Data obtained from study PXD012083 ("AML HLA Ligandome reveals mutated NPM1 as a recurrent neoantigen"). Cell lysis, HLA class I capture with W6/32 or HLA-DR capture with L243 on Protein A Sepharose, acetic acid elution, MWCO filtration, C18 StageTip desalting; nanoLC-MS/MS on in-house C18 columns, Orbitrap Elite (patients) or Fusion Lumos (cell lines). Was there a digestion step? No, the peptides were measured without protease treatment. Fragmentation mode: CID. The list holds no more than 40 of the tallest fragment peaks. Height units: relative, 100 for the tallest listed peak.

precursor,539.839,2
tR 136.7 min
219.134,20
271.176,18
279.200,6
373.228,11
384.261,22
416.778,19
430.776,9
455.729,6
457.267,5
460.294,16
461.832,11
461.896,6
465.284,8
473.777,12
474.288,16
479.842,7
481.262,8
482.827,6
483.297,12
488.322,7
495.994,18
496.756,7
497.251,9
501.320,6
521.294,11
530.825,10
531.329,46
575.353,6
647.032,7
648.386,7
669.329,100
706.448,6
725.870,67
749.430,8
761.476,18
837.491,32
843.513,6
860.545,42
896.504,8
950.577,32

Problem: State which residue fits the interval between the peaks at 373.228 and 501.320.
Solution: That is a gap of 128.092, so it matches lysine (K) (residue mass 128.095).

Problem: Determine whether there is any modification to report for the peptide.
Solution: Modifications to report: none.

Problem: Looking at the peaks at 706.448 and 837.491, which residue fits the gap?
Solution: The two peaks differ by 131.043; this matches methionine (M), residue mass 131.040.

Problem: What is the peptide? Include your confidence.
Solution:
1. KIMKFIVSI, probability 99%

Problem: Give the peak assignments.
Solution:
531.329: prec-NH3^2+
860.545: b7
950.577: y8
837.491: y7
219.134: y2
761.476: b6
474.288: b8^2+
373.228: b3
430.776: b7^2+
465.284: b8-H2O^2+
488.322: int. KFIV
648.386: b5
501.320: b4
843.513: b7-NH3
706.448: y6

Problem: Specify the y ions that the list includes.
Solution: y2, y6, y7 and y8.